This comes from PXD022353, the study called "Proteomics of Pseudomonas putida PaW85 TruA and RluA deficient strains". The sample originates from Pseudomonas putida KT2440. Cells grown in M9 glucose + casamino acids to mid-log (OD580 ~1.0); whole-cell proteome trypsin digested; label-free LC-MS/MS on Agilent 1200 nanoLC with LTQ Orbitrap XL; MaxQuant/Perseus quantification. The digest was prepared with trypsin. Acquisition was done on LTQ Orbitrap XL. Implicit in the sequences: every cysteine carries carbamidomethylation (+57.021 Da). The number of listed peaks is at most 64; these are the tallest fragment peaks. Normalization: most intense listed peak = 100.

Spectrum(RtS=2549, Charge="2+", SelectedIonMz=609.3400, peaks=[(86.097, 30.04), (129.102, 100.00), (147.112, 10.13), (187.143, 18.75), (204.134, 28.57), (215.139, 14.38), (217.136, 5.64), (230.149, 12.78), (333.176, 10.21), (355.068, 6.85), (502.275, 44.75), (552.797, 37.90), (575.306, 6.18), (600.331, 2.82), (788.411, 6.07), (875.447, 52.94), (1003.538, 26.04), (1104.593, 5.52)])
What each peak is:
147.112: y1
204.134: y2
333.176: y3
575.306: y5
788.411: y7
875.447: y8
1003.538: y9
502.275: y9++
1104.593: y10
552.797: y10++
215.139: b2
129.102: y1-H2O
187.143: a2
600.331: parent-H2O++
230.149: int TK
86.097: L/I immonium
Peptide call: ITKSNVEIEGK
Conf.: 99%
PTMs: none
Precursor error: -0.7 ppm
Matched intensity: 97%
Cleavages seen: 8 of 10
Taxon: Pseudomonas putida
Neutral mass: 1216.665 Da
Order taken from the database: N5-V6, E7-I8